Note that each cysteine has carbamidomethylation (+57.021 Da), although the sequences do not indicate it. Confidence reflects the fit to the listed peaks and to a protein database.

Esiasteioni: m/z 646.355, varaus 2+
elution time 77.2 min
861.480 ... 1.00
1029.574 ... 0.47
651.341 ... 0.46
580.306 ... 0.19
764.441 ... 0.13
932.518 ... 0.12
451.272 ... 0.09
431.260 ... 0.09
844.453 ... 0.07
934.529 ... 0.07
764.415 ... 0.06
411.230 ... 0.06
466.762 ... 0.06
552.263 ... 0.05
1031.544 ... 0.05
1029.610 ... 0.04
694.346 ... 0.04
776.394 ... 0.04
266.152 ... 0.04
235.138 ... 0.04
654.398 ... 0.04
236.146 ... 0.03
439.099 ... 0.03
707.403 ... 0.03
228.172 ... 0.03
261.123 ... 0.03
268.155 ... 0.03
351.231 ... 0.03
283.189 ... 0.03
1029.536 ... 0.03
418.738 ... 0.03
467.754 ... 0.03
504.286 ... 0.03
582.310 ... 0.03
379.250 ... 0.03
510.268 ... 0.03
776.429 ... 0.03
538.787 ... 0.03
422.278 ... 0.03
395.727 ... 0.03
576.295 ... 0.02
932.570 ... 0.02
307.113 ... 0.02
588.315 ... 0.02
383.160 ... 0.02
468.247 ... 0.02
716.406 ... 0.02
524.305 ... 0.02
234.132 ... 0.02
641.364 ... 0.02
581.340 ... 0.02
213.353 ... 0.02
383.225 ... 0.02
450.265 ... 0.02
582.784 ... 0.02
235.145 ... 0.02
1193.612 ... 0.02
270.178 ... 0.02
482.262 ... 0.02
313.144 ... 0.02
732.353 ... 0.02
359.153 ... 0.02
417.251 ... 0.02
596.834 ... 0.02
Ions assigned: y7 861.480 | y9 1029.574 | y5 651.341 | y4 580.306 | y8 932.518 | y7-NH3 844.453 | y8^2+ 466.762 | int YP 261.123 | b5-H2O 510.268 | int PLAEL 524.305 | b6 641.364 | a2 235.145
Ranked matches: {"VYPAPLAELYR": "very high"}
Modified residues: none; Formula: C62H94N14O16; Bonds covered: 5 of 10; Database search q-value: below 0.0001; Protein's organism: Schizosaccharomyces pombe; Precursor neutral mass: 1290.695 Da

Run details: Organism(s): Schizosaccharomyces pombe 927. Sample details: material: mitochondria; extract: anti-cMyc immunoprecipitate. Enzymatic digestion was performed using trypsin. Instrument | timsTOF Pro.